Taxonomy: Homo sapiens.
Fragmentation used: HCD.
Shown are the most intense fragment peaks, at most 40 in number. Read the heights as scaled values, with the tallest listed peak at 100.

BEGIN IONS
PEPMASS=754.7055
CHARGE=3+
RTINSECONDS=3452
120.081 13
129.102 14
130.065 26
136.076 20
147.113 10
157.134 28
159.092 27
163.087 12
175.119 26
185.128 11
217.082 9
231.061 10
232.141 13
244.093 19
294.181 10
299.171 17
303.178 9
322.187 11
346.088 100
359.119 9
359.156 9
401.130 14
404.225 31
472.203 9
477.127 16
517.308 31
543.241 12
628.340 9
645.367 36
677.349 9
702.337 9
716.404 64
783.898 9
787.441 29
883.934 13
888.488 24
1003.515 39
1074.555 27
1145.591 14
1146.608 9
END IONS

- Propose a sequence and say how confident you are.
  1) ALNEDLSSWTAADTAAQITQR (prob. 0.99)

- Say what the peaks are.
  175.119 [y1 +R], 303.178 [y2 +Q], 404.225 [y3 +T], 517.308 [y4 +I], 645.367 [y5 +Q], 716.404 [y6 +A], 787.441 [y7 +A], 888.488 [y8 +T], 1003.515 [y9 +D], 1074.555 [y10 +A], 1145.591 [y11 +A], 185.128 [b2 +AL], 299.171 [b3 +N], 543.241 [b5 +ED], 628.340 [y5-NH3], 157.134 [a2], 217.082 [internal DT], 244.093 [internal NE], 359.119 [internal NED], 359.156 [internal TAAD], 472.203 [internal LNED], 159.092 [imm(W)]

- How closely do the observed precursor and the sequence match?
  The deviation from the calculated m/z of 754.7047 is +1.0 ppm.